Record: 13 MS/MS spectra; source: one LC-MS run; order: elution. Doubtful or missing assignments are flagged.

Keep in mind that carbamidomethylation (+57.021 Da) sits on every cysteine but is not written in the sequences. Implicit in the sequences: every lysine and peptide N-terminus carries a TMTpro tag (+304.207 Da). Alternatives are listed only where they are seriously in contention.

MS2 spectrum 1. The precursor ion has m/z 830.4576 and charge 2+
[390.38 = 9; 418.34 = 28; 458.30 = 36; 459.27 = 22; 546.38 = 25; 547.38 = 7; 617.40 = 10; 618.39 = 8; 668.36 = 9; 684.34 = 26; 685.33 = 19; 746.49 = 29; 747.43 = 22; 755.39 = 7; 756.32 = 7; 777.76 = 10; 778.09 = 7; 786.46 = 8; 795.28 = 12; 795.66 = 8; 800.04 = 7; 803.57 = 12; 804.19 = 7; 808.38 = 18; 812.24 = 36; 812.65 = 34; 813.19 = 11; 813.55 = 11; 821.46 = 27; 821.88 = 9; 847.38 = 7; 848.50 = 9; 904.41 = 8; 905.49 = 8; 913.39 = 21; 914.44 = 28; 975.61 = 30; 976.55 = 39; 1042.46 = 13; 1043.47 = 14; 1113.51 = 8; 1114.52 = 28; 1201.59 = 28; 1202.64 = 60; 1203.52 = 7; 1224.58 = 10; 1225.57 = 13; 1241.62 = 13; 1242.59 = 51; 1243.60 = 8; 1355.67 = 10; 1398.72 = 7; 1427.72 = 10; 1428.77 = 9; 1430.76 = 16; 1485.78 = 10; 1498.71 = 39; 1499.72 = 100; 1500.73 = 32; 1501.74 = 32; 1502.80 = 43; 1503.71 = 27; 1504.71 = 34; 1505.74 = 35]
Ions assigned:
- y(4), 458.30
- y(8), 812.65
- b(7), 975.61
- b(4), 746.49
- b(1), 418.34
- b(9), 1201.59
- y(6), 684.34
- b(2), 546.38
- y(9), 913.39
- y(10), 1042.46
- y(12), 1241.62
- y(12)-NH3, 1224.58
- b(3), 617.40
- a(1), 390.38
- y(11), 1113.51
- b(6), 904.41
- b(2) M+1, 547.38
- y(7), 755.39
- b(5), 847.38
Top candidate: LQAETGAPEPVSR selected as M+1
Posterior probability: 0.90
Also possible: LQ(+0.98)AETGAPEPVSR [0.05]
Either deamidation, or the instrument picked a heavier isotope.
Precursor neutral mass: 1658.901 Da (M+1 peak)

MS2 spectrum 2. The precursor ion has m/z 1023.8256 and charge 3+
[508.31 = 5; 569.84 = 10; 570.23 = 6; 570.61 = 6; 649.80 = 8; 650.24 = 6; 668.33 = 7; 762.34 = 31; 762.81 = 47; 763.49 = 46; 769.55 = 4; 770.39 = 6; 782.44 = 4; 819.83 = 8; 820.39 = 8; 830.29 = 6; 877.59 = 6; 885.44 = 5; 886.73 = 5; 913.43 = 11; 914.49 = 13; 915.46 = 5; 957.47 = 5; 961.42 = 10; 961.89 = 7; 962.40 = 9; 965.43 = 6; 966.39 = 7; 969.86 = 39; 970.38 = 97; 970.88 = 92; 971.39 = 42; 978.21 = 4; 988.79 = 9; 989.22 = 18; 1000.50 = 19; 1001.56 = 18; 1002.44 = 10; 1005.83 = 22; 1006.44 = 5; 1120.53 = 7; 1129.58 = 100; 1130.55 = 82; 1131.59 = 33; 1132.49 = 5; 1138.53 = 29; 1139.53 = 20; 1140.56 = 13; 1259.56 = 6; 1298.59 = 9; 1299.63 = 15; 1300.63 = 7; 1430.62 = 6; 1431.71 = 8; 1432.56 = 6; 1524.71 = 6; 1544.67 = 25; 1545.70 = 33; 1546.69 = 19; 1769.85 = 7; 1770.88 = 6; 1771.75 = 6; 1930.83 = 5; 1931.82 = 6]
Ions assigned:
- b(7), 1129.58
- y(16)²⁺, 970.38
- b(7) M+1, 1130.55
- y(12)²⁺, 762.81
- y(8), 1138.53
- b(11), 1544.67
- y(8) M+1, 1139.53
- b(6), 1000.50
- y(6), 913.43
- y(8)²⁺, 569.84
- y(16)-NH3²⁺ or y(16)-H2O²⁺, 961.42
- y(9), 1298.59
- y(13)²⁺, 819.83
- y(9)²⁺, 649.80
- y(8)-H2O, 1120.53
- y(3), 668.33
- b(14), 1769.85
- b(4), 830.29
- b(10), 1430.62
- b(15)²⁺, 965.43
- b(14) M+1, 1770.88
- y(2), 508.31
- b(14)²⁺, 885.44
Top candidate: SFQYGIEPGM(+15.99)NPGACPQGSTCGK selected as M+2
Posterior probability: 0.80
Also possible: SFQYGIEP(+15.99)GMNPGACPQGSTCGK selected as M+2 [0.15]
Positional isomers that this scan does not fully resolve.
Precursor neutral mass: 3068.455 Da (M+2 peak)

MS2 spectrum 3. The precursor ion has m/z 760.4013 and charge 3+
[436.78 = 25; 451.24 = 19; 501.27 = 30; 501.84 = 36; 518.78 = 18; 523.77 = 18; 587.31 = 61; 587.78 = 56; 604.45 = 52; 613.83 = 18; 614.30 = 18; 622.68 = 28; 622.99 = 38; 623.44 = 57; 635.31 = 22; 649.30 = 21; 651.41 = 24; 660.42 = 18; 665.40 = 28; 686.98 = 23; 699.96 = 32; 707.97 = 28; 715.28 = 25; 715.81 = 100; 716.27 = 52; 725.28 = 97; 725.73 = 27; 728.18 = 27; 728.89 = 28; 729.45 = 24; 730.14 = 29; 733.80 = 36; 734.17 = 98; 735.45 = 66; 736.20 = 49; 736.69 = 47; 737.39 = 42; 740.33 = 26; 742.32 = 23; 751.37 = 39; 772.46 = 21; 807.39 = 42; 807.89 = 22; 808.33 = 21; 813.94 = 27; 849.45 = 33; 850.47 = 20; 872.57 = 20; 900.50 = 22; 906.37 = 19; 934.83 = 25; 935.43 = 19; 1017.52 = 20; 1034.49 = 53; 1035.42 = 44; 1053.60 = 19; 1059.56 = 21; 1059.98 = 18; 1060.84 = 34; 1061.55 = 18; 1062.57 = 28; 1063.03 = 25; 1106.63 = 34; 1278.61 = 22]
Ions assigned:
- b(11)²⁺, 715.81
- b(4), 735.45
- b(8)²⁺, 587.31
- y(10), 1034.49
- y(10) M+1, 1035.42
- b(13)²⁺, 807.39
- b(9)²⁺, 622.99
- y(8), 849.45
- b(6)²⁺, 501.27
- y(6), 665.40
- b(5)²⁺, 436.78
- b(10)²⁺, 651.41
- y(18)³⁺, 635.31
- y(8) M+1, 850.47
- b(17)²⁺ or y(10)-NH3, 1017.52
- b(5), 872.57
- b(9)-H2O²⁺, 613.83
Top candidate: AVFLHEGDAGQIAANYAAR selected as M+1
Posterior probability: 0.70
Also possible: AVFLHEGDAGQIAAN(+0.98)YAAR [0.15]; AVFLHEGDAGQ(+0.98)IAANYAAR [0.15]
Either deamidation, or the instrument picked a heavier isotope.
Precursor neutral mass: 2278.182 Da (M+1 peak)

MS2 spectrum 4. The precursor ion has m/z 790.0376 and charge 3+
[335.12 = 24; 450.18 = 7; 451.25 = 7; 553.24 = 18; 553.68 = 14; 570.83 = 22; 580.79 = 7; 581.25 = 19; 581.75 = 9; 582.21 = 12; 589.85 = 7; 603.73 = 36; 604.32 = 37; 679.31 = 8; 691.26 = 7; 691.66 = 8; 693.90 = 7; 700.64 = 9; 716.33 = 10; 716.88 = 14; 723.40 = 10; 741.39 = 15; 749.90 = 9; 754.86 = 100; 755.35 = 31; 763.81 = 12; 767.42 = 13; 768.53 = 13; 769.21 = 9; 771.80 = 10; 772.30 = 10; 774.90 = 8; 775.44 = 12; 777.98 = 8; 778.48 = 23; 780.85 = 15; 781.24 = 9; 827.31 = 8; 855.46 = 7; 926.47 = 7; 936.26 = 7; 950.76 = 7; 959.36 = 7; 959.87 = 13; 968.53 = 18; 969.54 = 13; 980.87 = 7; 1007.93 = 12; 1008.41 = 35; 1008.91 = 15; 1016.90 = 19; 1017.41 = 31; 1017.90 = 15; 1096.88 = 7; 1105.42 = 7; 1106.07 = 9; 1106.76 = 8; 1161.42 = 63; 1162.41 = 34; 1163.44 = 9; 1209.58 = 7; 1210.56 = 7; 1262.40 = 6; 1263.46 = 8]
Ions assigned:
- y(10), 1161.42
- b(8)²⁺, 603.73
- y(10) M+1, 1162.41
- b(16)²⁺, 1017.41
- y(2), 335.12
- y(10)²⁺, 581.25
- b(6), 968.53
- b(7)²⁺, 553.24
- b(10)²⁺, 716.88
- b(6) M+1, 969.54
- b(16)-H2O²⁺, 1007.93
- y(12)²⁺, 700.64
- y(12)-H2O²⁺, 691.26
- b(5), 855.46
- y(8), 936.26
- y(3), 450.18
- b(7), 1105.42
- b(17)²⁺, 1096.88
- y(11), 1262.40
Top candidate: QFFAGLHTPQGPCGDDCR selected as M+1
Posterior probability: 0.99
Precursor neutral mass: 2367.091 Da (M+1 peak)

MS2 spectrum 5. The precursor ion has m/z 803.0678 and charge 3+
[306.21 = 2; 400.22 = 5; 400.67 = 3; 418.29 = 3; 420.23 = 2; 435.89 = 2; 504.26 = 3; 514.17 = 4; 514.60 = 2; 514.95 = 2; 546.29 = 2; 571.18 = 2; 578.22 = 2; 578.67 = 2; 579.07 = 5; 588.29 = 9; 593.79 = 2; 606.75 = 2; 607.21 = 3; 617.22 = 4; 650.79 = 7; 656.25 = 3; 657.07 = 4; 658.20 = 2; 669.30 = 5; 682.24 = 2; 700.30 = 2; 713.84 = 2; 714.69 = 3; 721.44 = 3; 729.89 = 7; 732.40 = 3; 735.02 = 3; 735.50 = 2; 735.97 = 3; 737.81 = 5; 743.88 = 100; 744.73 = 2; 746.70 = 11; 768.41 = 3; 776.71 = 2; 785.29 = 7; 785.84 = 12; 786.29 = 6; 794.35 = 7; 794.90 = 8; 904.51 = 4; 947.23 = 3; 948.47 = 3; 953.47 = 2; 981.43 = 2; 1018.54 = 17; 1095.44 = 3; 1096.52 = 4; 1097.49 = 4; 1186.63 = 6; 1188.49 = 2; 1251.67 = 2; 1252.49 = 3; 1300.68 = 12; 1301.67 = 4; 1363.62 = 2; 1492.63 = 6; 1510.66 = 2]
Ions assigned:
- y(9), 1095.44
- y(4), 504.26
- b(11)²⁺, 656.25
- b(10)²⁺, 606.75
- y(11), 1251.67
Top candidate: GGAHDGVEQGVDSEFLSLER selected as M+1
Posterior probability: 0.85
Precursor neutral mass: 2406.182 Da (M+1 peak)

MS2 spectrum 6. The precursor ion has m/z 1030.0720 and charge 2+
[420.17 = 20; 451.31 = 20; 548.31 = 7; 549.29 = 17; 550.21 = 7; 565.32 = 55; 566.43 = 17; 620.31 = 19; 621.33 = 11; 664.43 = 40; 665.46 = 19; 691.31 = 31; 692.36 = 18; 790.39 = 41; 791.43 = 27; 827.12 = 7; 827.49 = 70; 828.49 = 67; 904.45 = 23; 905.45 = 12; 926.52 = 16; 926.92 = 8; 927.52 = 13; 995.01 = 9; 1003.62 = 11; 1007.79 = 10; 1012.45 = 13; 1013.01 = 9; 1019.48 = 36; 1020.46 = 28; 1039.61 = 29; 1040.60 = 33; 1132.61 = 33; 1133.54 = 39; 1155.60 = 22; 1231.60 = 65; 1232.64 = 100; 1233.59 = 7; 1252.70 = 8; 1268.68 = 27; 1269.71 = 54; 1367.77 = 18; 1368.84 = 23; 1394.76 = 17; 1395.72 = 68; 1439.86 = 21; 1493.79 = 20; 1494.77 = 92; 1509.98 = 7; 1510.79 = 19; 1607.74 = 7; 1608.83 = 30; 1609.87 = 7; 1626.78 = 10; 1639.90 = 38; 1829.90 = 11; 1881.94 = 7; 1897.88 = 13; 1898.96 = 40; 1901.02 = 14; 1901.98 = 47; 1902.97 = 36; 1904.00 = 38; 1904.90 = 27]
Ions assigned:
- y(4), 827.49
- b(9), 1231.60
- y(2), 565.32
- b(5), 790.39
- y(3), 664.43
- b(7), 1019.48
- b(8), 1132.61
- b(4), 691.31
- y(6), 1039.61
- b(5) M+1, 791.43
- y(8), 1268.68
- b(6), 904.45
- y(1), 451.31
- b(1), 420.17
- b(11), 1493.79
- b(3), 620.31
- y(3) M+1, 665.46
- y(9), 1367.77
- b(4) M+1, 692.36
- b(10), 1394.76
- y(2) M+1, 566.43
- b(2), 549.29
- y(5), 926.52
- b(6) M+1, 905.45
- y(11), 1509.98
- b(2) M+1, 550.21
- b(12), 1607.74
- y(2)-NH3, 548.31
Top candidate: DEAAVNDLVYVNK selected as M+1
Posterior probability: 0.50
Also possible: DEAAVNDLVYVN(+0.98)K [0.35]; DEAAVN(+0.98)DLVYVNK [0.15]
Either deamidation, or the instrument picked a heavier isotope.
Precursor neutral mass: 2058.129 Da (M+1 peak)

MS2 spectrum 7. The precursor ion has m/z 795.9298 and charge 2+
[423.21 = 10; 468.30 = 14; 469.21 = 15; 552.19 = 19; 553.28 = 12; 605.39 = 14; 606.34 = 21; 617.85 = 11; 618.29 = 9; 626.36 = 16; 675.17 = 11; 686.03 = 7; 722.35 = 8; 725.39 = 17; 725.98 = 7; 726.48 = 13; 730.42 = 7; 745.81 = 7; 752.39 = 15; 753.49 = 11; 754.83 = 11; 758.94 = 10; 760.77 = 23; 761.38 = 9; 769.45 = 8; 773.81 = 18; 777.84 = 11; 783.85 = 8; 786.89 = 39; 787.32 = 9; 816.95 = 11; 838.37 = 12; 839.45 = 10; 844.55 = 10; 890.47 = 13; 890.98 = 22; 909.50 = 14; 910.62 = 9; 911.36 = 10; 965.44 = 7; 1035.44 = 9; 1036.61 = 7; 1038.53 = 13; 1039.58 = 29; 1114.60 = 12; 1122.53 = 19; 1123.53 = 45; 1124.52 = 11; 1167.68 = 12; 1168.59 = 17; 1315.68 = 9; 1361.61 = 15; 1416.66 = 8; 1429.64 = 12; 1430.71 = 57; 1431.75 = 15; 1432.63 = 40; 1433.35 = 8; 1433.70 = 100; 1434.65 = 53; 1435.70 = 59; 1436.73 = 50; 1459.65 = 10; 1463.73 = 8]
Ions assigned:
- p-H2O²⁺, 786.89
- y(10), 1122.53
- y(4), 552.19
- b(4), 725.39
- b(3), 626.36
- y(6), 752.39
- b(1), 468.30
- b(6), 909.50
- b(7), 1038.53
- b(5), 838.37
- b(8), 1167.68
- y(3), 423.21
- y(9), 1035.44
- b(6) M+1, 910.62
- y(9) M+1, 1036.61
Top candidate: YSAVLAEEFTR selected as M+1
Posterior probability: 0.90
Precursor neutral mass: 1589.845 Da (M+1 peak)

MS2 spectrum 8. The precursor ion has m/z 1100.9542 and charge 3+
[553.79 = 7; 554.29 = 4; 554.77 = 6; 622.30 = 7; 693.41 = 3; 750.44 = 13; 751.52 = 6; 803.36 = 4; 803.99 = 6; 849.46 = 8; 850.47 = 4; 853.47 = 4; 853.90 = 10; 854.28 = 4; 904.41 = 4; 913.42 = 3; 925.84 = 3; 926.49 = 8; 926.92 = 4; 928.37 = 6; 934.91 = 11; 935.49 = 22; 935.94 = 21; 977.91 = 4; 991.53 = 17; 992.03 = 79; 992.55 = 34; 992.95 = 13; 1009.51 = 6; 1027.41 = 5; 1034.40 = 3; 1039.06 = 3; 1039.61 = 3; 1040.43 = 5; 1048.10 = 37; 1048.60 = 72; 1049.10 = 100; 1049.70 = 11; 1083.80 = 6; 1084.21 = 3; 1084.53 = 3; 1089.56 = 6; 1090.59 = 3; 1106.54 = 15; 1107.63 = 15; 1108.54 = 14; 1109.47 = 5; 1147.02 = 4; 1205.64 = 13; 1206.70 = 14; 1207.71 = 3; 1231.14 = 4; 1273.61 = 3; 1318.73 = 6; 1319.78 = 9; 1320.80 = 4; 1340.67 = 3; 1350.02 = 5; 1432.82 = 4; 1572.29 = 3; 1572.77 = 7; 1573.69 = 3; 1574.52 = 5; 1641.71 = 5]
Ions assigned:
- b(15)²⁺, 992.03
- b(16)²⁺, 1048.60
- y(7)-NH3, 992.55
- b(14)²⁺, 935.49
- y(8), 1106.54
- y(9), 1205.64
- y(5), 750.44
- b(13)²⁺, 853.90
- y(6), 849.46
- y(3), 622.30
- y(8)²⁺, 553.79
- y(10), 1318.73
- y(7), 1009.51
- y(5) M+1, 751.52
- y(8)-NH3, 1089.56
- y(6) M+1, 850.47
- y(8)-NH3 M+1, 1090.59
- b(16)-H2O²⁺, 1039.06
- y(4), 693.41
Top candidate: VTVRPSIGYAQQTYIIVPCVGAGNK selected as M+1
Posterior probability: 0.90
Precursor neutral mass: 3299.841 Da (M+1 peak)

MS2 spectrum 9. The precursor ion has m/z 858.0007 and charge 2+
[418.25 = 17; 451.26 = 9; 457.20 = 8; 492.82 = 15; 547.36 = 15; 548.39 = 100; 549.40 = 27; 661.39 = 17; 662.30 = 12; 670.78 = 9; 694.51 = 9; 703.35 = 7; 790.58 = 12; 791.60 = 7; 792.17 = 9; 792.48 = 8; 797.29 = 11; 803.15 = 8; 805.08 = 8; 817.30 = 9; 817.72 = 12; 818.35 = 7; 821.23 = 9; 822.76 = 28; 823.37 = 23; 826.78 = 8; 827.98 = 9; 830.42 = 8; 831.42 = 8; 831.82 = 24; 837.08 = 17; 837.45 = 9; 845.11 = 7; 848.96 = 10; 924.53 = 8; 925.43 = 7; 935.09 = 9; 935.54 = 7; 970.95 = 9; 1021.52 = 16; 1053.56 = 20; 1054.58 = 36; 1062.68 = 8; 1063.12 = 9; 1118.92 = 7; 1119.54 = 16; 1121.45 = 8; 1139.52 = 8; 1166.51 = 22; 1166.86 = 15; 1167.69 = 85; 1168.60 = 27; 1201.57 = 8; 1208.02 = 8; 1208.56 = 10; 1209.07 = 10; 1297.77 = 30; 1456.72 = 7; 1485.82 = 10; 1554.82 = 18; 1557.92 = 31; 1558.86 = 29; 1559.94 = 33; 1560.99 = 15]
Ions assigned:
- y(2), 548.39
- y(7), 1167.69
- y(2) M+1, 549.40
- y(7) M+1, 1168.60
- b(7), 1166.51
- b(6), 1053.56
- b(1), 418.25
- y(3), 661.39
- b(2), 547.36
- y(4), 790.58
- b(3), 694.51
- y(1), 451.26
- b(5), 924.53
- y(4) M+1, 791.60
Top candidate: IEFTEELPK selected as M+1
Posterior probability: 0.99
Precursor neutral mass: 1713.987 Da (M+1 peak)

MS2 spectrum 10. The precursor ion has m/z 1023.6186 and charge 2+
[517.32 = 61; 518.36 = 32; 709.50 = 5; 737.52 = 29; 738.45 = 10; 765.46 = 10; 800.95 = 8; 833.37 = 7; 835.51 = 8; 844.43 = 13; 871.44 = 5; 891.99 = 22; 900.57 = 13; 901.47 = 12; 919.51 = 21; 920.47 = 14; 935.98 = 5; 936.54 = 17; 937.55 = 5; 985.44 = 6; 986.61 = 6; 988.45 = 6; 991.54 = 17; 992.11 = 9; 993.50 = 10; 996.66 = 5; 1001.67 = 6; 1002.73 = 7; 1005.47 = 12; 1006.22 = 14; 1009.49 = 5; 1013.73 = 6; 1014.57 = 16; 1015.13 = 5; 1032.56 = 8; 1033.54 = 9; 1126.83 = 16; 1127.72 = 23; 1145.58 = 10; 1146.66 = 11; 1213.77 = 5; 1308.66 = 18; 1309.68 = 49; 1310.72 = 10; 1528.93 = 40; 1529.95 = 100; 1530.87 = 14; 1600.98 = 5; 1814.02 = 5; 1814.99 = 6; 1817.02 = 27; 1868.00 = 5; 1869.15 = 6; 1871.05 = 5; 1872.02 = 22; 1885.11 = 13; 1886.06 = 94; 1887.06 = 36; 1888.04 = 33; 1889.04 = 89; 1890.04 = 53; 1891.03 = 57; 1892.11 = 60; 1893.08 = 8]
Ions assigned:
- y(5), 517.32
- b(8), 1528.93
- b(1), 737.52
- y(11)-H2O, 1127.72
- y(9), 919.51
- y(12), 1308.66
- b(4), 1126.83
- y(9) M+1, 920.47
- b(2), 900.57
- b(1) M+1, 738.45
- y(11), 1145.58
- y(10), 1032.56
- b(3), 1013.73
- b(12), 1871.05
- a(1), 709.50
- b(3)-NH3, 996.66
- b(5), 1213.77
Top candidate: KYLLSSLDASLAR selected as M+1
Posterior probability: 0.99
Precursor neutral mass: 2045.223 Da (M+1 peak)

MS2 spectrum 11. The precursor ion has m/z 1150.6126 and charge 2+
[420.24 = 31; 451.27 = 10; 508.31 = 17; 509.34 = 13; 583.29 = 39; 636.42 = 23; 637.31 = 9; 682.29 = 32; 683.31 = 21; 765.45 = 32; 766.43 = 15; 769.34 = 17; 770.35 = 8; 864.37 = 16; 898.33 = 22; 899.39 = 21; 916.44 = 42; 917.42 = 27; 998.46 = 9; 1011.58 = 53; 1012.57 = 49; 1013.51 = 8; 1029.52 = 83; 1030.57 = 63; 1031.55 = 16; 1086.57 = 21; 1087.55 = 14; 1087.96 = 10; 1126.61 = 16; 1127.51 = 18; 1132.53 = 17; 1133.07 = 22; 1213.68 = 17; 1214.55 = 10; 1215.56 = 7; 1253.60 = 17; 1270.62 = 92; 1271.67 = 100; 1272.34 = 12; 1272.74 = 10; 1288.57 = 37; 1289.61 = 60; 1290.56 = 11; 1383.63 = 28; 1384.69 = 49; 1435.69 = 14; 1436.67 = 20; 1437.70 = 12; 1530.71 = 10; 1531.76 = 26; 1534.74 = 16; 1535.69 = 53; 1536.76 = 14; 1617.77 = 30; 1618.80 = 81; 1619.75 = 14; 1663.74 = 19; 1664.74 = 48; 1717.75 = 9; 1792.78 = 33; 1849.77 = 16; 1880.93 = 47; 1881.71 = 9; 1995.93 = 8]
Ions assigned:
- y(9), 1270.62
- b(6), 1029.52
- b(6) M+1, 1030.57
- y(6), 1011.58
- b(5), 916.44
- b(2), 583.29
- b(9), 1288.57
- y(4), 765.45
- b(3), 682.29
- b(1), 420.24
- y(12), 1617.77
- y(10), 1383.63
- b(5) M+1, 917.42
- y(3), 636.42
- b(5)-H2O, 898.33
- b(7), 1086.57
- b(12), 1663.74
- y(2), 508.31
- y(9)-NH3, 1253.60
- b(4), 769.34
- y(8), 1213.68
- y(7), 1126.61
- y(5), 864.37
- b(11), 1534.74
- y(4) M+1, 766.43
- b(7) M+1, 1087.55
- b(10), 1435.69
- y(11), 1530.71
- y(1), 451.27
- y(8) M+1, 1214.55
- y(3) M+1, 637.31
- b(4) M+1, 770.35
Top candidate: DYVSFIGSDFVEQGK selected as M+1
Posterior probability: 0.99
Precursor neutral mass: 2299.211 Da (M+1 peak)

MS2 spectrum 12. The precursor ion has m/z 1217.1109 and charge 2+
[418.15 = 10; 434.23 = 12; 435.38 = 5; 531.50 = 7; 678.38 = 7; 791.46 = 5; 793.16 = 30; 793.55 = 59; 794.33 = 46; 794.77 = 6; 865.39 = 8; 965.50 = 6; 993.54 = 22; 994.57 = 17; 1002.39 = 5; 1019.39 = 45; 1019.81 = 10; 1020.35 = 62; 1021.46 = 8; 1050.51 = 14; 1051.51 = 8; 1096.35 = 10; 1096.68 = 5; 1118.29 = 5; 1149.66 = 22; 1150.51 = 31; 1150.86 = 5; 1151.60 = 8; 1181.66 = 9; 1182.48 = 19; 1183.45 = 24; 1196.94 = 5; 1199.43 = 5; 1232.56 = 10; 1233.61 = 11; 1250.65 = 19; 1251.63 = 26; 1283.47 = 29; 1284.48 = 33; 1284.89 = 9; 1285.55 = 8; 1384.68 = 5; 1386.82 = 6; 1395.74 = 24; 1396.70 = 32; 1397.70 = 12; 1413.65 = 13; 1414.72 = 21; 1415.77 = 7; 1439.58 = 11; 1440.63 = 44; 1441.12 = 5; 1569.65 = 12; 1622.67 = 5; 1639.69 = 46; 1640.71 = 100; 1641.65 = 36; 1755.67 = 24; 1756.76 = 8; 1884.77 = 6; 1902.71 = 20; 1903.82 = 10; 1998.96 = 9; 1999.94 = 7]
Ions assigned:
- y(14), 1640.71
- y(8), 1020.35
- b(4), 793.55
- y(6), 794.33
- b(12), 1639.69
- y(12), 1440.63
- y(14) M+1, 1641.65
- y(10), 1284.48
- b(10)-H2O, 1395.74
- y(15), 1755.67
- y(9), 1183.45
- b(8), 1149.66
- b(6), 993.54
- y(16), 1902.71
- b(9), 1250.65
- b(6) M+1, 994.57
- b(7), 1050.51
- b(10), 1413.65
- y(13), 1569.65
- b(9)-NH3, 1233.61
- b(1) or y(3)-NH3, 418.15
- y(16) M+1, 1903.82
- b(9)-H2O, 1232.56
- b(15), 1998.96
- y(15) M+1, 1756.76
- y(8) M+1, 1021.46
- b(7) M+1, 1051.51
- b(3), 678.38
- b(15) M+1, 1999.94
- b(2), 531.50
- a(6), 965.50
- y(16)-H2O, 1884.77
- y(8)-H2O, 1002.39
- y(14)-H2O, 1622.67
Top candidate: LLFDAEGVTYPEPFDMQ(+0.98)R
Posterior probability: 0.90
Precursor error: +7.3 ppm
Precursor neutral mass: 2432.207 Da

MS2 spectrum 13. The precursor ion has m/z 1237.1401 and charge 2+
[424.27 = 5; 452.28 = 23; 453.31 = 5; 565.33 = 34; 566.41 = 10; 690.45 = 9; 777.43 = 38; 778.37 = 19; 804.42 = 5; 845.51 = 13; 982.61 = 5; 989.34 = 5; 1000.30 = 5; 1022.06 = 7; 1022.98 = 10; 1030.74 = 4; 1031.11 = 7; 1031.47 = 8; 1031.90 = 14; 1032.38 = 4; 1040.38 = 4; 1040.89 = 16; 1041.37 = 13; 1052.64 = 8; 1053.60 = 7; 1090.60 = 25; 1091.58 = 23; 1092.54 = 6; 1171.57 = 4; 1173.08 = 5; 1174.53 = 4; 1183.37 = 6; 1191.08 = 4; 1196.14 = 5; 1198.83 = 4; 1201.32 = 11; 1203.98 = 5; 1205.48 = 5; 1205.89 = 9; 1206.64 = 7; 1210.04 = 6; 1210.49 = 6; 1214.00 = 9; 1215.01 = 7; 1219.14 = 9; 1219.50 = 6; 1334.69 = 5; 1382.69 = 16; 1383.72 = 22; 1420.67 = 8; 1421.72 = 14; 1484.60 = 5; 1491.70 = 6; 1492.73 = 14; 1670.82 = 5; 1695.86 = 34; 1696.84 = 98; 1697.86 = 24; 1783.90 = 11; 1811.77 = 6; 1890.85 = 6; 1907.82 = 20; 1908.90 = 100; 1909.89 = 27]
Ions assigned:
- y(17), 1908.90
- y(15), 1696.84
- b(4), 777.43
- b(2), 565.33
- y(17) M+1, 1909.89
- y(9), 1090.60
- y(15) M+1, 1697.86
- b(1), 452.28
- b(10), 1383.72
- b(4) M+1, 778.37
- y(13), 1492.73
- y(12), 1421.72
- b(13), 1783.90
- b(2) M+1, 566.41
- y(6), 690.45
- b(7), 1052.64
- y(16), 1811.77
- y(17)-H2O, 1890.85
- b(12), 1670.82
- y(11), 1334.69
- y(10), 1205.48
- b(1) M+1, 453.31
- a(1), 424.27
- b(11), 1484.60
Top candidate: FLPDGFASQ(+0.98)DTWLSVLTDR
Posterior probability: 0.90
Precursor error: +6.4 ppm
Precursor neutral mass: 2472.266 Da

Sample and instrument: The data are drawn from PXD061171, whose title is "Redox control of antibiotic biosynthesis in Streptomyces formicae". The sample is from Streptomyces formicae. Recorded for this sample: material: whole-cell biomass; medium: SFM agar; time: 5 days growth. Proteins were subjected to digestion with trypsin. Fragmentation: CID; instrument: Orbitrap Eclipse. Expect fragment mass errors of up to 0.5 m/z.